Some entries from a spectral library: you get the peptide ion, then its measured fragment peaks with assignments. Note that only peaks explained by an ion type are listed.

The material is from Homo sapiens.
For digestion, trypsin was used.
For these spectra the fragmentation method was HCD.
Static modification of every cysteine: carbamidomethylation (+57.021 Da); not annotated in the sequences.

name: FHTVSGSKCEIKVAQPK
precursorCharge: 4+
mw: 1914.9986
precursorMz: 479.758
mz: [101.071, 102.055, 110.072, 120.081, 129.102, 130.086, 147.113, 226.155, 244.166, 257.140, 285.135, 392.258, 442.991, 443.266, 475.255, 475.506, 542.330, 544.630, 567.256, 590.317, 623.797, 670.425, 716.388]
rel_int: [78, 101, 480, 313, 1000, 258, 394, 40, 263, 88, 321, 120, 231, 55, 157, 214, 183, 141, 68, 32, 62, 76, 212]
ann: ["imm Q", "imm E", "imm H", "imm F", "y1-H2O", "y1-NH3", "y1", "y2-H2O", "y2", "a2", "b2", "y7²⁺", "y16⁴⁺", "y4", "parent-H2O⁴⁺", "parent-H2O⁴⁺ M+1", "y5", "y15³⁺", "b10²⁺", "y16³⁺", "b11²⁺", "y6", "y13²⁺"]
Certainty: 99%

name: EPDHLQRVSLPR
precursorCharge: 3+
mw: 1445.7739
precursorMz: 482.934
mz: [110.072, 112.087, 175.119, 209.092, 255.144, 272.171, 364.231, 369.222, 419.253, 428.259, 429.715, 439.915, 461.176, 472.289, 476.928, 477.262, 484.802, 553.333, 574.263, 610.846]
rel_int: [58, 11, 113, 63, 70, 23, 32, 71, 18, 226, 61, 32, 101, 109, 810, 1000, 246, 145, 31, 113]
ann: ["imm H", "imm R-NH3", "y1", "b2-H2O", "y2-NH3", "y2", "y6²⁺", "y9³⁺", "y7-H2O²⁺", "y7²⁺", "b7-H2O²⁺", "y11³⁺", "b4-H2O", "y4", "parent-H2O³⁺", "parent-H2O³⁺ M+1", "y8²⁺", "y9²⁺", "b5-H2O", "y10²⁺"]
Certainty: 99%